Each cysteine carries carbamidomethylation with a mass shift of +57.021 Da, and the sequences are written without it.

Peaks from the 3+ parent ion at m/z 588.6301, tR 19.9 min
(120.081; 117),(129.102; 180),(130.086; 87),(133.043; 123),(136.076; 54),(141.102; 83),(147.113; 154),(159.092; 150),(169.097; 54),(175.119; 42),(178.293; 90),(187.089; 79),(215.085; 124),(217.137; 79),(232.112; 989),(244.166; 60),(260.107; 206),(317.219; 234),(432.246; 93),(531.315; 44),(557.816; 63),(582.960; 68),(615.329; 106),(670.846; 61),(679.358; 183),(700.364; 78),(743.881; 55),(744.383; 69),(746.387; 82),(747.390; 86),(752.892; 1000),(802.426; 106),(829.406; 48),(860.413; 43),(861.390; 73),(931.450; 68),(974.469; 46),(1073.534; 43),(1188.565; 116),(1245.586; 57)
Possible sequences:
1. CVFQDRGQELVDGLK (0.99)
Modified residues: only the fixed ones; Calculated mass: 1762.8672 Da; Precursor mass error: +0.7 ppm; Residues the ladder does not order: R6-L10, G13-L14
Peak assignments: 120.081 imm(F) | 129.102 y1-H2O | 130.086 y1-NH3 | 133.043 a1 | 147.113 y1 | 232.112 a2 | 260.107 b2 | 317.219 y3 | 432.246 y4 | 531.315 y5 | 557.816 y10^2+ | 582.960 parent-NH3^3+ | 615.329 y11^2+ | 670.846 y12-NH3^2+ | 679.358 y12^2+ | 743.881 y13-H2O^2+ | 744.383 y13-NH3^2+ | 752.892 y13^2+ | 802.426 y14^2+

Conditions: The sample was taken from Mus musculus. Experimental condition: material: chromatoid body from testis; genotype: control (Smg6 floxed, Ngn3-Cre negative); extract: DDX4 immunoprecipitation (chromatoid body isolation). Proteins were digested with trypsin. Instrument and fragmentation method: LTQ Orbitrap Elite, HCD.